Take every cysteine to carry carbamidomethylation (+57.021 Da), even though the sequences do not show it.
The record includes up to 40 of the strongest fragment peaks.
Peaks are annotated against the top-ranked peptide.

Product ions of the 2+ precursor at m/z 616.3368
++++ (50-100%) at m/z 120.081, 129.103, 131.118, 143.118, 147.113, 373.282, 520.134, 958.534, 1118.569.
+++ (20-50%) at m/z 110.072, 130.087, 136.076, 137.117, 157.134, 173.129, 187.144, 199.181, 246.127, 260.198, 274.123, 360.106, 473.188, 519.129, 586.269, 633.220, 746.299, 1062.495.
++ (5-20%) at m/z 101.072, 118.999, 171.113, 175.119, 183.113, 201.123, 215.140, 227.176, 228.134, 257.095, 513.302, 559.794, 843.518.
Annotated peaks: y1 147.113, y2 260.198, y3 373.282, y7 843.518, y8 958.534, y9 1118.569, y9^2 559.794, b2 274.123, b5 633.220, b6 746.299, y1-H2O 129.103, y1-NH3 130.087, a2 246.127, DDE internal 360.106, DDEL internal 473.188, CDDE internal 520.134
Best candidate: ICDDELILIK (0.99)
Theoretical neutral mass: 1230.6530 Da; Intensity explained: 48%; Bonds covered: 8 of 9; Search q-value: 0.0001; Protein match: T-complex protein 1 subunit alpha (TCP1, P17987); Neutral mass: 1230.659 Da; Order taken from the database: D4-E5

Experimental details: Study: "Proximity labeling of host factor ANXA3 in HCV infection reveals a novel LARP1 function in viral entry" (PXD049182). The study looks for host proteins near annexin A3 (ANXA3) in hepatitis C virus-infected hepatoma cells, using BioID2 proximity labeling with SILAC quantification. ANXA3-BioID2 or BioID2-only cells, HCV-infected or uninfected, were biotin-labeled. Sample conditions: organism: Homo sapiens; hepatitis C virus; strain: Huh7.5; material: cell lysate streptavidin pull-down; extract: biotinylated proteins, streptavidin enrichment, in-gel trypsin digest. Enzyme used for proteolysis: trypsin. Fragmentation: HCD; instrument: Q Exactive.